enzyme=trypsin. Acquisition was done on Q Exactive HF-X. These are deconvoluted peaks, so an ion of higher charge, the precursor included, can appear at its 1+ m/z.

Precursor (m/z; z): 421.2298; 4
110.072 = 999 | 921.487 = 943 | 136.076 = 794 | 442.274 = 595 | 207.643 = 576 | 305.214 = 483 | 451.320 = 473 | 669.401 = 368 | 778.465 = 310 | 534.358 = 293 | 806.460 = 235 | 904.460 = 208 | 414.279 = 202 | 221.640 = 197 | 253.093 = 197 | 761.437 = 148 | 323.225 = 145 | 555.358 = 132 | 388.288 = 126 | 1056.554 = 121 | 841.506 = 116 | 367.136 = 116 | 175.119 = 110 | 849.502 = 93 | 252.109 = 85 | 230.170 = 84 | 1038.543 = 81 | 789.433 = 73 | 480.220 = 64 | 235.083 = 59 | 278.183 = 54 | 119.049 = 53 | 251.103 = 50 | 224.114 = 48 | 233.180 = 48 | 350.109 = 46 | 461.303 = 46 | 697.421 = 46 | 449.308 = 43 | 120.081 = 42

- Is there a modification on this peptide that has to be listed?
  Yes, as follows: a TMTpro tag on the N-terminus, oxidation on M7 and a TMTpro tag on K8.

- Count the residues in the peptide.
  8 residues long.

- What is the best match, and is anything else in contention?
  [+304.2071]-HLNHDYM[+15.9949]K[+304.2071]
ID confidence: firm
Also possible: none close

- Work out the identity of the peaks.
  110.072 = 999 [imm. H] | 921.487 = 943 [b5+] | 136.076 = 794 [imm. Y] | 442.274 = 595 [b1+] | 207.643 = 576 [?] | 305.214 = 483 [whole tag] | 451.320 = 473 [y1+] | 669.401 = 368 [b3+] | 778.465 = 310 [a4+] | 534.358 = 293 [y2-CH4SO+] | 806.460 = 235 [b4+] | 904.460 = 208 [b5-NH3+] | 414.279 = 202 [a1+] | 221.640 = 197 [b1++] | 253.093 = 197 [HD internal] | 761.437 = 148 [?] | 323.225 = 145 [?] | 555.358 = 132 [b2+] | 388.288 = 126 [?] | 1056.554 = 121 [?] | 841.506 = 116 [?] | 367.136 = 116 [NHD internal] | 175.119 = 110 [?] | 849.502 = 93 [?] | 252.109 = 85 [NH internal] | 230.170 = 84 [?] | 1038.543 = 81 [?] | 789.433 = 73 [b4-NH3+] | 480.220 = 64 [LNHD internal] | 235.083 = 59 [?] | 278.183 = 54 [b2++] | 119.049 = 53 [?] | 251.103 = 50 [?] | 224.114 = 48 [NH-CO internal] | 233.180 = 48 [?] | 350.109 = 46 [?] | 461.303 = 46 [?] | 697.421 = 46 [y3-CH4SO+] | 449.308 = 43 [?] | 120.081 = 42 [?]

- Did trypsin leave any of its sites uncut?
  The peptide contains none.